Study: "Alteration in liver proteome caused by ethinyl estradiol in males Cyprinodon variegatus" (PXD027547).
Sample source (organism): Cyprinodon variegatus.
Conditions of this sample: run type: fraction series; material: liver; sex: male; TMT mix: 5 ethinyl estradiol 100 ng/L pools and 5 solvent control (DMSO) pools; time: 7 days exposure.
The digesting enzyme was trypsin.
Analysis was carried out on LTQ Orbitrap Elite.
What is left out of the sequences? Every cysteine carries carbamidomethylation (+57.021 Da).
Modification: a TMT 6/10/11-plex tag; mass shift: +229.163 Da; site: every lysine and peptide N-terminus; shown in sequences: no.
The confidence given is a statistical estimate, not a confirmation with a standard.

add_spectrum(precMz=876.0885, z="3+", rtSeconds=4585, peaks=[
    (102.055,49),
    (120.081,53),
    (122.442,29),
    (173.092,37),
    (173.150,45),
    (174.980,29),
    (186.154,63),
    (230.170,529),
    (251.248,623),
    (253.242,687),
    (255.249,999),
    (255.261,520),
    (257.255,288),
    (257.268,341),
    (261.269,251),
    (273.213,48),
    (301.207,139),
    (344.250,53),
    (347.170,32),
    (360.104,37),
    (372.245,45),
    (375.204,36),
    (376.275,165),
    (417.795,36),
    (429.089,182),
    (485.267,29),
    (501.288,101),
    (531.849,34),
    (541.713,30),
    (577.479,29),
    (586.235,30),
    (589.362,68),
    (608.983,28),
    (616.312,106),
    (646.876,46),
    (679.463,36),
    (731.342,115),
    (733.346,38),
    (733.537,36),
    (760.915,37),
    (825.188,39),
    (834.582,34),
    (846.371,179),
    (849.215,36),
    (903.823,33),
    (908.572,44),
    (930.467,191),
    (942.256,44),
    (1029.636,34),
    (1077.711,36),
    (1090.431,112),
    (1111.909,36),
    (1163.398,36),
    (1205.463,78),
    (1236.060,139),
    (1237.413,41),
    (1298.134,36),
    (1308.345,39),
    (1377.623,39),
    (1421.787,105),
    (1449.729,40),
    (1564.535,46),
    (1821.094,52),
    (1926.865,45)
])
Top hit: AAEDDDEDDEDDVETKK - almost certain, 99%
Modifications: only the fixed ones | Calculated mass: 2625.2386 Da | Mass error: +1.9 ppm | Backbone bonds with an ion: 14 of 16 | Protein match: Prothymosin alpha b (A0A3Q2EBY2) | Location: 85-101 | Neutral mass: 2625.244 Da | Residues the ladder does not order: E7-D8, V13-E14
Interpreted peaks: 102.055 (imm(E)) | 230.170 (intact tag) | 273.213 (a1) | 301.207 (b1) | 344.250 (a2) | 360.104 (int EDD) | 372.245 (b2) | 376.275 (y1) | 417.795 (y3++) | 501.288 (b3) | 531.849 (y5++) | 589.362 (y6++) | 616.312 (b4) | 646.876 (y7++) | 731.342 (b5) | 733.537 (y2) | 834.582 (y3) | 846.371 (b6) | 1090.431 (b8) | 1205.463 (b9) | 1421.787 (y8)